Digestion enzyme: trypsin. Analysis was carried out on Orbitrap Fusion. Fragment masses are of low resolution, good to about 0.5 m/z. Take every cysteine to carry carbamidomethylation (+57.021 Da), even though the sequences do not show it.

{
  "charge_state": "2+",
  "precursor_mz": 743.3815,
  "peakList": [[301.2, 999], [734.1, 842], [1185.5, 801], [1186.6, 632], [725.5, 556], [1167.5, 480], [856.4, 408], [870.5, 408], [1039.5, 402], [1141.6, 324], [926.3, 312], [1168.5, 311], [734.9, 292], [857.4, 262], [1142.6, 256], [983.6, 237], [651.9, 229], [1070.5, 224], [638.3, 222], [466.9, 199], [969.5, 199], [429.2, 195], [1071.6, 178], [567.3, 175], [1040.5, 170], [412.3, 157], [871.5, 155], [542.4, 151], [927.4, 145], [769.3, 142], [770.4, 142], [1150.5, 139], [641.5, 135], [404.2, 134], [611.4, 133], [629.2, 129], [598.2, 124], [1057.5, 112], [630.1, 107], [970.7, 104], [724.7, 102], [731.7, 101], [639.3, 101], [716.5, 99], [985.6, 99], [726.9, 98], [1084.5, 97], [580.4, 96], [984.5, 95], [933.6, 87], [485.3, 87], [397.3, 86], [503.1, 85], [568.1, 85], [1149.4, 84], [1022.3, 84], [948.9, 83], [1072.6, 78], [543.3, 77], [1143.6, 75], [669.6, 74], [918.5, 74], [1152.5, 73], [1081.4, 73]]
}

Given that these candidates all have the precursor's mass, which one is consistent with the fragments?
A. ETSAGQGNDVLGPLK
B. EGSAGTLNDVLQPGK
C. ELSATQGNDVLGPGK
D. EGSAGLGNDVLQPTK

The answer is B.

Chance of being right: 0.99
Matched peaks: y_3 (301.2), parent-H2O++ (734.1), b_12 (1185.5), b_12 M+1 (1186.6), b_12-H2O (1167.5), y_8 (870.5), b_11-H2O (1039.5), y_11 (1141.6), b_12-H2O M+1 (1168.5), y_11 M+1 (1142.6), y_9 (983.6), y_4 (429.2), b_11-H2O M+1 (1040.5), y_8 M+1 (871.5), y_5 (542.4), y_6 (641.5), b_7-H2O (598.2), b_11 (1057.5), y_10 (1084.5), y_9 M+1 (984.5), b_6 (503.1)